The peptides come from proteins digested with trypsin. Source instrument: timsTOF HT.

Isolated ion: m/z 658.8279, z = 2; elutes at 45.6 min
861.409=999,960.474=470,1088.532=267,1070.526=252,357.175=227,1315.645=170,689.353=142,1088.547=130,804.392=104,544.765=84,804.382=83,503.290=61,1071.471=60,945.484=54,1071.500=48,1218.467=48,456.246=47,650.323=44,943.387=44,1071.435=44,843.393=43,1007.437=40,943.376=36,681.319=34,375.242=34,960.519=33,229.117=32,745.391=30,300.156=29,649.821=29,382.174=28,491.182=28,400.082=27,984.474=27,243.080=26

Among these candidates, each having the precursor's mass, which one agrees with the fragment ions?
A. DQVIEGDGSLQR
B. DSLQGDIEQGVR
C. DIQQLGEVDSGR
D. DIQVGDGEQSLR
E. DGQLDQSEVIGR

The answer is DIQVGDGEQSLR, option D. b and y ions matched: 3 for A, 0 for B, 5 for C, 11 for D and 0 for E.

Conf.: high
Fragment annotation:
375.242	y3
503.290	y4
689.353	y6
804.382	y7
861.409	y8
960.474	y9
1088.532	y10
544.765	y10++
229.117	b2
357.175	b3
456.246	b4
843.393	y8-H2O
1070.526	y10-H2O
1071.500	y10-NH3
649.821	precursor-H2O++
650.323	precursor-NH3++